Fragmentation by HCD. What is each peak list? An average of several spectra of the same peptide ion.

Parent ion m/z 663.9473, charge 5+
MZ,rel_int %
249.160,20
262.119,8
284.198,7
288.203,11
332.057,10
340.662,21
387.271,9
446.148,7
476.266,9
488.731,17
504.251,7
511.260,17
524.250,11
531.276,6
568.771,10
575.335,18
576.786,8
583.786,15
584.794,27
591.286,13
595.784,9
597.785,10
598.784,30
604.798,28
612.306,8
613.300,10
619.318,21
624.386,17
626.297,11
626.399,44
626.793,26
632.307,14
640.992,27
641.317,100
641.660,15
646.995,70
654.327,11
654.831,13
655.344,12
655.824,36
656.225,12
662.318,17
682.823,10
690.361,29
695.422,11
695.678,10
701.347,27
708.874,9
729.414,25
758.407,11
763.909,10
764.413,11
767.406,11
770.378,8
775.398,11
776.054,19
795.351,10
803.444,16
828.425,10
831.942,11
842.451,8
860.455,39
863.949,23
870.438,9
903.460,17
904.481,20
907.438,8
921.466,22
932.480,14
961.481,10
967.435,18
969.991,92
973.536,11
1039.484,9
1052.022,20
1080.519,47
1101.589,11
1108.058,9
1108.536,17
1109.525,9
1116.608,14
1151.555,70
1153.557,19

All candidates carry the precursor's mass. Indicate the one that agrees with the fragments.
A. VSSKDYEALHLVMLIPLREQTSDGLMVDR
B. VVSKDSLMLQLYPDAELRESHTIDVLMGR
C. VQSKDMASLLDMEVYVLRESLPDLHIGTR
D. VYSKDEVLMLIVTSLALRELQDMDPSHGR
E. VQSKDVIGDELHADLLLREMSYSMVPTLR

Option B, VVSKDSLMLQLYPDAELRESHTIDVLMGR. Matches among the b and y ions: 3 for A, 17 for B, 2 for C, 0 for D and 2 for E.

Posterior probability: 99%
Peaks accounted for:
969.991: y17²⁺
646.995: y17³⁺
860.455: b8
690.361: y6
701.347: y18³⁺
729.414: b7
863.949: y15²⁺
921.466: y16²⁺
904.481: y8
575.335: y5
803.444: y7
973.536: b9
764.413: y13²⁺ isotope
1101.589: b10
961.481: y17-NH3²⁺
828.425: y14²⁺
763.909: y13²⁺
1108.058: y19²⁺
476.266: y4
842.451: b8-H2O